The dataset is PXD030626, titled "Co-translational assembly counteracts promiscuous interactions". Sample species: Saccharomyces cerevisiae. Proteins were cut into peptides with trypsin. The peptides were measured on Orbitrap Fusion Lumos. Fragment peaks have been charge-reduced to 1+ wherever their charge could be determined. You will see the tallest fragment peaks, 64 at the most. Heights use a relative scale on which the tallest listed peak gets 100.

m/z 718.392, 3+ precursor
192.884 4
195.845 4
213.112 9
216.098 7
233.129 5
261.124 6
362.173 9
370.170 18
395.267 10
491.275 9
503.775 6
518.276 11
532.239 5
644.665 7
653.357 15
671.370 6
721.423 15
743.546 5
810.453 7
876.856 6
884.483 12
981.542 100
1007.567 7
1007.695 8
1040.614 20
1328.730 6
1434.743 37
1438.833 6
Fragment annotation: 721.423 y6, 884.483 y7 +Y, 981.542 y8 +P, 491.275 y8++, 1328.730 y11 +FSL, 216.098 b2 +NT, 671.370 b7, 370.170 b4-H2O, 653.357 b7-H2O, 233.129 internal PY-CO, 261.124 internal PY
Proposed peptide: NTTAIVAPGFSLPYFINSLK
Confidence: fairly confident, 90%
Could also be: none found
Modified residues: none; Formula: C102H157N23O28; Calculated monoisotopic mass: 2152.1568 Da; Backbone bonds with an ion: 6 of 19; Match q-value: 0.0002; Precursor neutral mass: 2152.154 Da; Order not fixed by the main ion series: N1-T2, T3-A7, P8-G9, F10-L12, F15-K20